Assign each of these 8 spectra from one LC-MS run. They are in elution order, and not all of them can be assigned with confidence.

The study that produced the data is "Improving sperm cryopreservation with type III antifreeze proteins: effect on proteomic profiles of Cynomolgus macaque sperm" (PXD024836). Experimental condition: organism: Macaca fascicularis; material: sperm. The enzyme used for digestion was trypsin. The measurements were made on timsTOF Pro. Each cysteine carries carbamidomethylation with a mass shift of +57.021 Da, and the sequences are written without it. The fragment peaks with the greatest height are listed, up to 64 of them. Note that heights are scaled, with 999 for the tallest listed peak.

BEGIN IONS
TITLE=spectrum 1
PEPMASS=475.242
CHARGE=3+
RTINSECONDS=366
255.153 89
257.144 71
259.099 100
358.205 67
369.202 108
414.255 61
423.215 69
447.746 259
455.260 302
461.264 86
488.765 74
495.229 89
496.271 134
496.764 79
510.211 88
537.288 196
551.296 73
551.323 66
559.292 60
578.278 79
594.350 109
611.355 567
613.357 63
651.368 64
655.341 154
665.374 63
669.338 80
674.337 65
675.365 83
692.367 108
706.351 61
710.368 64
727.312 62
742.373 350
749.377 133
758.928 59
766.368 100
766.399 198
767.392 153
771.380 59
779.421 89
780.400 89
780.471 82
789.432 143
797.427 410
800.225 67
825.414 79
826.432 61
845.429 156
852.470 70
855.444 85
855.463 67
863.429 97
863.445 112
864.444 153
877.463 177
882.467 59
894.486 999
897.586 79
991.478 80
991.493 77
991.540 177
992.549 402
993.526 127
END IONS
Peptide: GCSKPPWRPPGGK
Probability correct: 0.99
Molecular formula: C63H98N20O16S | Observed mass: 1422.704 Da | Residues the ladder does not order: G1-K4, P10-K13
Explained peaks:
358.21  y4
455.26  y5
611.36  y6
797.43  y7
894.49  y8
447.75  y8²⁺
991.54  y9
496.27  y9²⁺
780.40  y7-NH3
877.46  y8-NH3
537.29  int(PPWR)

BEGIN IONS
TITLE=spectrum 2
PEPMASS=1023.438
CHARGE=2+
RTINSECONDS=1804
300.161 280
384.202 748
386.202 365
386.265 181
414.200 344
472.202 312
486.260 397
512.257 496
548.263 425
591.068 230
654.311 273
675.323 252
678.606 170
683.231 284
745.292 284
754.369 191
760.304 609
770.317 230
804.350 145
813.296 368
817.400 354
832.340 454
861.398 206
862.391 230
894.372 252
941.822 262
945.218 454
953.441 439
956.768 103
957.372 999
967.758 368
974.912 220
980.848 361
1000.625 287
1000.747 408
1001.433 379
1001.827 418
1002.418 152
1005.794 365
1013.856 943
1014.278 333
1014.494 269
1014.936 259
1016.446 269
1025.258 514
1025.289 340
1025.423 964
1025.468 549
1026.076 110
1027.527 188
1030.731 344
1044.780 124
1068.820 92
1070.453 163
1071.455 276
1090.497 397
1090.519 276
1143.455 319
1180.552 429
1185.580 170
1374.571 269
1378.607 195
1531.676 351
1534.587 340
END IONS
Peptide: VFHQYWDIPDGTDCHR
Probability correct: 0.99
Molecular formula: C91H124N26O27S | Observed mass: 2044.861 Da | Residues the ladder does not order: V1-H3, P9-D10, G11-D13, C14-R16
Explained peaks:
472.20  y3
745.29  y6
957.37  y8
1070.45  y9
384.20  b3
512.26  b4
675.32  b5
861.40  b6
1014.94  precursor-NH3²⁺

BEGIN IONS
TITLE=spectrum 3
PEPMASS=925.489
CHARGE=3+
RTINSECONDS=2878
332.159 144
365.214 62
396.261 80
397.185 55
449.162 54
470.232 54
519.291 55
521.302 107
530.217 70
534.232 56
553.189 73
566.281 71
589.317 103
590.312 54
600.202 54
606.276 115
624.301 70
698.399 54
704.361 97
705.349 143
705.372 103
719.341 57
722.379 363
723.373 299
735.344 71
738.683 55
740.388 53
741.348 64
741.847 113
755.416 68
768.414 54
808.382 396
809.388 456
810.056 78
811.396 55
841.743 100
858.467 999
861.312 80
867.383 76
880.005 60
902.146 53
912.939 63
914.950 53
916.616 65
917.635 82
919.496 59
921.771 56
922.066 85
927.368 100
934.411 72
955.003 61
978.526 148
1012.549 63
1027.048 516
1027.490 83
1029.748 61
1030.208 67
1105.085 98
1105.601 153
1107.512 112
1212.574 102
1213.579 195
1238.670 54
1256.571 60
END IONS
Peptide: SNPPGLGVPPPQTLQLHSVTHVIEEK
Probability correct: 0.60
Competing matches: something else, 0.40
Observed mass: 2773.445 Da
Explained peaks:
978.53  y17²⁺
1027.05  y18²⁺
1105.09  y20²⁺
1238.67  y23²⁺
566.28  b6
722.38  b8
606.28  b7-NH3
704.36  b8-H2O
705.35  b8-NH3
858.47  b17-H2O²⁺
919.50  precursor-H2O³⁺
365.21  int(PPGL)
521.30  int(PPGLGV)

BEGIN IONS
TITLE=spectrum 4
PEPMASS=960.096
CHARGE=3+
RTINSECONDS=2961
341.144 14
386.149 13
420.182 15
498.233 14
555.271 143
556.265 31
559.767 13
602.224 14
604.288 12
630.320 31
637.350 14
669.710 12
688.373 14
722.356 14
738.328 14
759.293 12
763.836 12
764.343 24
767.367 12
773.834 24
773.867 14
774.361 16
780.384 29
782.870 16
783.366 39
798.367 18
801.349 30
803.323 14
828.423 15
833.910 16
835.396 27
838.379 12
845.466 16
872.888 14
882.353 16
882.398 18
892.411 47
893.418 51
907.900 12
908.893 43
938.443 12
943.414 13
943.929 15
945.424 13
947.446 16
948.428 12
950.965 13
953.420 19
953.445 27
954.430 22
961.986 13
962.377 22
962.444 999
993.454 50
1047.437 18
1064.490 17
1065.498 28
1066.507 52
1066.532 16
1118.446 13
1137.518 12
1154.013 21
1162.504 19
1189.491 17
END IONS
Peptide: VGDSPVPGAGAYADDTAGAAAATGDGDILM[Oxidation]R
Probability correct: 0.60
Competing matches: something else, 0.40
Observed mass: 2877.266 Da
Explained peaks:
835.40  y7
892.41  y8
993.45  y9
1064.49  y10
1162.50  y25²⁺
555.27  b6
780.38  b9
1154.01  y25-NH3²⁺
341.14  b4-H2O
954.43  precursor-NH3³⁺
893.42  y8+i

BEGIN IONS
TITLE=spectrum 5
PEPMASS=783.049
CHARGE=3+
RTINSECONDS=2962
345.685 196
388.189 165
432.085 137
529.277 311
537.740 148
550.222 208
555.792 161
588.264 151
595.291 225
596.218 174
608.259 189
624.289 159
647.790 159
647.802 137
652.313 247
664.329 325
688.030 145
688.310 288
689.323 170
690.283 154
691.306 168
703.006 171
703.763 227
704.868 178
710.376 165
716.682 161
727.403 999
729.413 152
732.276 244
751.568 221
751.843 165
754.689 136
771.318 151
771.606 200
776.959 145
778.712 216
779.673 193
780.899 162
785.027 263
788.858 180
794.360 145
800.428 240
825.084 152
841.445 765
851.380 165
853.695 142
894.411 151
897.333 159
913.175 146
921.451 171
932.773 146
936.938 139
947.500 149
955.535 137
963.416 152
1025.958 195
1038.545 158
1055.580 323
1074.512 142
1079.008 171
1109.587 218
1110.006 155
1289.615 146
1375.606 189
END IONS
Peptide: EKEESM[Oxidation]PINFATLNPQEVVR
Probability correct: 0.60
Competing matches: something else, 0.40
Observed mass: 2346.125 Da
Explained peaks:
727.40  y6
841.45  y7
1055.58  y9
537.74  b9²⁺
710.38  y6-NH3
1038.55  y9-NH3
1109.59  y10-NH3
732.28  b6-H2O
1375.61  b12-H2O
688.31  b12-H2O²⁺

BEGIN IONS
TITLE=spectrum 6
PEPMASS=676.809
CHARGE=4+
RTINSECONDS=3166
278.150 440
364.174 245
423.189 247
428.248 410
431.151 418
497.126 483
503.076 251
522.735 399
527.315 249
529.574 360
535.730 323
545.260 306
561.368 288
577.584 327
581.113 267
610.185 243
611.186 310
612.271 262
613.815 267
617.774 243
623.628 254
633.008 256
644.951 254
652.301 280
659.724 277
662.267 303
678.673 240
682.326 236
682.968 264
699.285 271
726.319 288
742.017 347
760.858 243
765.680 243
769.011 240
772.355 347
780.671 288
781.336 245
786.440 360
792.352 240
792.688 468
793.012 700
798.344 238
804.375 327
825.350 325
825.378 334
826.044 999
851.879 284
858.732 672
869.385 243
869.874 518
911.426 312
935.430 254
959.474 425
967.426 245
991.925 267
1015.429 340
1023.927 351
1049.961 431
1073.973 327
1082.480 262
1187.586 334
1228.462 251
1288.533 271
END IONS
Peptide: MVVSQIDGHMSGQM[Oxidation]VEHLMNSVMK
Probability correct: 0.50
Competing matches: MVVSQIDGHM[Oxidation]SGQMVEHLMNSVMK, 0.40
Observed mass: 2703.207 Da
Explained peaks (top candidate):
278.15  y2
959.47  y8
1187.59  y10
869.39  y15²⁺
1023.93  y18²⁺
682.97  y18³⁺
792.35  y21³⁺
825.38  y22³⁺
1015.43  y18-NH3²⁺
792.69  y21³⁺+i

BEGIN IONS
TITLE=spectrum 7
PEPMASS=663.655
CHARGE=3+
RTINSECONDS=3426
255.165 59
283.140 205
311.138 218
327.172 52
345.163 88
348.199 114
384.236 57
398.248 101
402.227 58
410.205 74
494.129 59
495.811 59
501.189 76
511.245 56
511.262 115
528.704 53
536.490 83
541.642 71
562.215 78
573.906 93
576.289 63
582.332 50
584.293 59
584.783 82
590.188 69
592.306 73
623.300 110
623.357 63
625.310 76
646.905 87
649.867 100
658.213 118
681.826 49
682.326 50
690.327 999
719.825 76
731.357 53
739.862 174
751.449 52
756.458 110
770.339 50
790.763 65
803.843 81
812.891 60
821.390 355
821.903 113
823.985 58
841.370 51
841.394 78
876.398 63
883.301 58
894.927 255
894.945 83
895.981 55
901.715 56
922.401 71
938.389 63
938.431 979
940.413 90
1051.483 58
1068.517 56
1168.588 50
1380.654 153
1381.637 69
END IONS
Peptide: SLFYVPDTKPSMFDVSR
Probability correct: 0.90
Molecular formula: C91H137N21O27S | Observed mass: 1987.943 Da | Residues the ladder does not order: S1-L2, P6-D7, T8-K9, S11-M12, F13-R17
Explained peaks:
623.30  y5
841.39  y7
938.43  y8
584.29  y10²⁺
690.33  y12²⁺
739.86  y13²⁺
821.39  y14²⁺
894.93  y15²⁺
511.25  b4
681.83  y12-NH3²⁺
731.36  y13-NH3²⁺
812.89  y14-NH3²⁺
592.31  b5-H2O
283.14  int(FY-CO)
311.14  int(FY)
410.21  int(FYV)
682.33  y12-NH3²⁺+i

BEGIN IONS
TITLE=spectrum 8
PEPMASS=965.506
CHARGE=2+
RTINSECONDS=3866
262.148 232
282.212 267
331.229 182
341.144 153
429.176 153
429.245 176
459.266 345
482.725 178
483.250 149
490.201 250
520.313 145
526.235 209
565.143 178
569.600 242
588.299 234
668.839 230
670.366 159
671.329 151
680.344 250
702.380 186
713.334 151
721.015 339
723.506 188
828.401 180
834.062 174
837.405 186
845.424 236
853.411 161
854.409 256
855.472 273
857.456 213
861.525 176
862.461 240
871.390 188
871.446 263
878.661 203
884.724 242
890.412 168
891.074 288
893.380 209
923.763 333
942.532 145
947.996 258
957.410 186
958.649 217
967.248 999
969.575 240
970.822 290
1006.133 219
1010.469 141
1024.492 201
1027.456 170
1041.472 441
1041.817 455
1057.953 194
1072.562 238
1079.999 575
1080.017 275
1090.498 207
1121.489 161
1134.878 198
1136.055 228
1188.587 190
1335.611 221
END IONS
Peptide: TVLQIDNSVTSALEGINR
Probability correct: 0.60
Competing matches: something else, 0.40
Observed mass: 1928.997 Da
Explained peaks:
459.27  y4
588.30  y5
670.37  b6
871.45  b8
854.41  b8-NH3